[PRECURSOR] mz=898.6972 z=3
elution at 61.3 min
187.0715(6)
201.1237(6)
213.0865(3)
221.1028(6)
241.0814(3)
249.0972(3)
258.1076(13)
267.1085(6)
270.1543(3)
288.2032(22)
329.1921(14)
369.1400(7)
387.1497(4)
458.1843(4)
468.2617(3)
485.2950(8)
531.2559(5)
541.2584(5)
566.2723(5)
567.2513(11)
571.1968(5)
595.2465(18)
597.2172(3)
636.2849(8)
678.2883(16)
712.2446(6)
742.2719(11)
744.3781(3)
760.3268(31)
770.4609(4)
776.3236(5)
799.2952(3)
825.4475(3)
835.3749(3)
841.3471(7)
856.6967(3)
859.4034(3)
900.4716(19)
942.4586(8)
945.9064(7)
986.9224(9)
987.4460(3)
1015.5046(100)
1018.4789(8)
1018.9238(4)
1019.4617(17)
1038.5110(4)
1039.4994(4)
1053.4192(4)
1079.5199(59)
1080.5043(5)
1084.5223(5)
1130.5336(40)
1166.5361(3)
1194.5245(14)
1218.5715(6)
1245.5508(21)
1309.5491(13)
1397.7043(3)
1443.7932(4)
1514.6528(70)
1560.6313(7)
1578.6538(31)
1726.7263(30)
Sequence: ADAAEHM[Oxidation]YPDGPDDNGNM[Oxidation]FERPGR
How sure: fairly confident, 90%
Protein: Cytochrome C1, putative (G4LZ24) | Position in protein: 113-136 | Precursor neutral mass: 2693.070 Da
Assignments: 329.1921 is y3, 485.2950 is y4, 1079.5199 is y9, 187.0715 is b2, 258.1076 is b3, 458.1843 is b5, 595.2465 is b6, 742.2719 is b7, 468.2617 is y4-NH3, 744.3781 is y6-NH3, 1015.5046 is y9-CH4SO, 531.2559 is y9-H2O(2+), 1560.6313 is y14-NH3, 841.3471 is b8-CH4SO, 1053.4192 is b10-CH4SO, 799.2952 is b15-H2O(2+), 567.2513 is a6, 387.1497 is DAAE internal, 597.2172 is PDGPDD internal

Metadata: Species sampled: Schistosoma mansoni. The sample: material: male head; time: adult, 45 days after mouse infection; sex: male. Protein cleavage by trypsin.